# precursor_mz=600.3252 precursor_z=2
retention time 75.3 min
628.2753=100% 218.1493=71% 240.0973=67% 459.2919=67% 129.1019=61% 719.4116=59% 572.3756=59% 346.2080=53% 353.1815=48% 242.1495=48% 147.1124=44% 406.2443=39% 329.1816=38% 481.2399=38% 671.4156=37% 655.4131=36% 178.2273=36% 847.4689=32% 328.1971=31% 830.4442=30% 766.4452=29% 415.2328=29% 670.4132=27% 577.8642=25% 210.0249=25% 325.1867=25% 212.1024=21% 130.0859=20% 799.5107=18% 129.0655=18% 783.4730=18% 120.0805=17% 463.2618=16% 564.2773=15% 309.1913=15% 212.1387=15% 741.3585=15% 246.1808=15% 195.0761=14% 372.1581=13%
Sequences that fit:
#1 (pyro)-QQLQM(ox)LLQAK, confident
Modifications: cyclisation to pyroglutamate on the N-terminus and oxidation on M5; Elemental formula: C52H90N14O16S; Monoisotopic mass: 1198.6380 Da; Explained intensity: 72%; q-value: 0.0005; Stretches of unproven order: Q1-Q2
Explained peaks: 628.28 b5 | 218.15 y2 | 240.10 b2 | 459.29 y4 | 129.10 y1-H2O | 719.41 y6 | 572.38 y5 | 346.21 y3 | 353.18 b3 | 242.15 int QL | 147.11 y1 | 329.18 y3-NH3 | 481.24 b4 | 655.41 y6-CH4SO | 847.47 y7 | 328.20 y3-H2O | 830.44 y7-NH3 | 325.19 a3 | 212.10 a2 | 130.09 y1-NH3 | 783.47 y7-CH4SO | 564.28 b5-CH4SO | 741.36 b6

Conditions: Sample origin: Magallana hongkongensis. Recorded for this sample: material: larval shell; time: larva. Proteolysis: trypsin. The mass spectrometer used was Orbitrap Fusion Lumos, with HCD as the fragmentation method.